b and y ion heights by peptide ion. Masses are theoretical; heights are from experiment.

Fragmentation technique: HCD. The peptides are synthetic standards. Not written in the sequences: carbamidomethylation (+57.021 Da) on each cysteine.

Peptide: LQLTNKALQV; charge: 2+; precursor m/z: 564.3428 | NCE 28
118.086	4	y1
242.150	100	b2
246.145	14	y2
349.713	1	b6²⁺
355.234	13	b3
359.229	2	y3
385.232	3	b7²⁺
387.229	1	y7²⁺
430.266	1	y4
441.774	4	b8²⁺
443.771	1	y8²⁺
456.282	3	b4
505.803	7	b9²⁺
507.801	3	y9²⁺
558.361	4	y5
570.325	2	b5
672.404	9	y6
698.420	2	b6
769.457	30	b7
773.452	30	y7
882.541	21	b8
886.536	65	y8
1010.599	3	b9
1014.594	1	y9

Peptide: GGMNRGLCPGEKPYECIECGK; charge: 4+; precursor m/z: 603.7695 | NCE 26
115.050	1	b2
147.113	1	y1
204.134	2	y2
246.091	1	b3
287.132	1	b6²⁺
343.674	5	b7²⁺
364.165	4	y3
383.665	1	y6²⁺
423.689	10	b8²⁺
448.186	1	y7²⁺
472.215	1	b9²⁺
493.208	6	y4
500.726	1	b10²⁺
516.235	3	b5
522.902	25	y13³⁺
549.585	1	b15³⁺
565.247	1	b11²⁺
573.256	3	b6
576.246	6	y14³⁺
578.244	1	y9²⁺
602.929	1	b16³⁺
606.292	4	y5
642.292	3	y10²⁺
677.821	1	b13²⁺
684.982	1	y17³⁺
686.340	21	b7
706.813	2	y11²⁺
722.996	8	y18³⁺
735.324	9	y12²⁺
759.353	1	b14²⁺
766.322	4	y6
766.676	5	y19³⁺
783.850	100	y13²⁺
823.874	2	b15²⁺
846.371	10	b8
863.865	6	y14²⁺
895.365	1	y7
903.890	1	b16²⁺
920.407	1	y15²⁺
948.918	1	y16²⁺
960.432	1	b17²⁺
1058.428	1	y8
1129.488	1	b11
1155.481	10	y9
1283.576	1	y10
1469.640	1	y12

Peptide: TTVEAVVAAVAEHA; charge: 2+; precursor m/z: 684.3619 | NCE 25
203.103	24	b2
227.114	12	y2
302.171	8	b3
356.156	9	y3
427.194	32	y4
431.214	22	b4
502.251	42	b5
526.262	24	y5
583.314	42	y12²⁺
597.299	49	y6
601.319	30	b6
668.336	85	y7
700.388	14	b7
767.405	100	y8
771.425	8	b8
842.462	9	b9
866.473	63	y9
937.510	50	y10
941.530	6	b10
1066.553	56	y11
1165.621	28	y12

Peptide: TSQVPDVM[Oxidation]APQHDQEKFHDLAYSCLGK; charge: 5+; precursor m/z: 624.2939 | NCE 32
147.113	46	y1
159.113	6	y3²⁺
189.087	43	b2
204.134	66	y2
317.146	90	b3
317.218	18	y3
416.214	86	b4
477.249	28	y4
513.267	10	b5
564.281	49	y5
582.279	36	y10²⁺
628.294	25	b6
649.972	22	y16³⁺
725.009	88	y18³⁺
727.344	79	y6
748.688	53	y19³⁺
784.382	10	y13²⁺
797.700	38	y20³⁺
797.706	38	b21³⁺
798.381	100	y7
830.723	14	y21³⁺
848.412	16	y14²⁺
901.416	49	y23³⁺
911.466	28	y8
974.455	29	y16²⁺
1026.492	24	y9
1087.010	26	y18²⁺
1163.551	10	y10